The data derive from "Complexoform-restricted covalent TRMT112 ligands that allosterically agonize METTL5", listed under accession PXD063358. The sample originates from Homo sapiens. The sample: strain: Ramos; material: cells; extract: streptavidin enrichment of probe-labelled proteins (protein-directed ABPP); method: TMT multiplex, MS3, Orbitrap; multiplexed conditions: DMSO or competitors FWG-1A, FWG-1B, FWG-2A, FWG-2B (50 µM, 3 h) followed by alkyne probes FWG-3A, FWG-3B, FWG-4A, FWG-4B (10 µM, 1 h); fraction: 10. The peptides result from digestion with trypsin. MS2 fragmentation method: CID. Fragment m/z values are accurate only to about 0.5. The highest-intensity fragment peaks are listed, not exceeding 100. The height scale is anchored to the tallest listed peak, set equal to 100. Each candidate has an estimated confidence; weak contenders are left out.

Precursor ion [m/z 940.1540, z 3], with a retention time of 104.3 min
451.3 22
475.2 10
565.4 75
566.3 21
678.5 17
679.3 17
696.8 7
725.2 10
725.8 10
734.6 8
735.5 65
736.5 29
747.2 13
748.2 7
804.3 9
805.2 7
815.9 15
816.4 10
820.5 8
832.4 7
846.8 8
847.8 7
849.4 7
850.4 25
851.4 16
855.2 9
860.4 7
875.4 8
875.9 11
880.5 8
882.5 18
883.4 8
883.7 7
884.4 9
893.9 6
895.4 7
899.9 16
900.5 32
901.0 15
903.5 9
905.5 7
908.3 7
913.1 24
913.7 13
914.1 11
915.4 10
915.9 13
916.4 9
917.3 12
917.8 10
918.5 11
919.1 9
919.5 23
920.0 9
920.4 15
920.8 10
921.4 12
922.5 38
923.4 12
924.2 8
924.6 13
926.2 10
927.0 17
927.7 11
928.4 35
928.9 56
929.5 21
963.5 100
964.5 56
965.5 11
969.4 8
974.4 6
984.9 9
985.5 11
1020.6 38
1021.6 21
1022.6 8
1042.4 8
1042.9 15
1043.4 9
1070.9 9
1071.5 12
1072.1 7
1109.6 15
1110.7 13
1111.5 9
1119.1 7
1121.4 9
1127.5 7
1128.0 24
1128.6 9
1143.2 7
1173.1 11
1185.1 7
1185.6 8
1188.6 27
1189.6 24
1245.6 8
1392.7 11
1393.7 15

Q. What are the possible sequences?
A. [+304.2071]-GIGM[+15.9949]GNIGPAGM[+15.9949]GMEGIGFGINK[+304.2071] (0.95)

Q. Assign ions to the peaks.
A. y1 at 451.3, y2 at 565.4, y3 at 678.5, y4 at 735.5, y5 at 882.5, y8 at 1109.6, y13++ at 815.9, y15++ at 900.5, y16++ at 928.9, y17++ at 985.5, b4 at 679.3, b6 at 850.4, b7 at 963.5, b8 at 1020.6, b10 at 1188.6, b11 at 1245.6, b12 at 1392.7, b12++ at 696.8, b21++ at 1127.5, y6-NH3 at 922.5, b6-H2O at 832.4, b20++ or y19++ at 1070.9, y2 13C at 566.3, y4 13C at 736.5, y5 13C at 883.4, y6-NH3 13C at 923.4, b7 13C at 964.5, b8 13C at 1021.6, b10 13C at 1189.6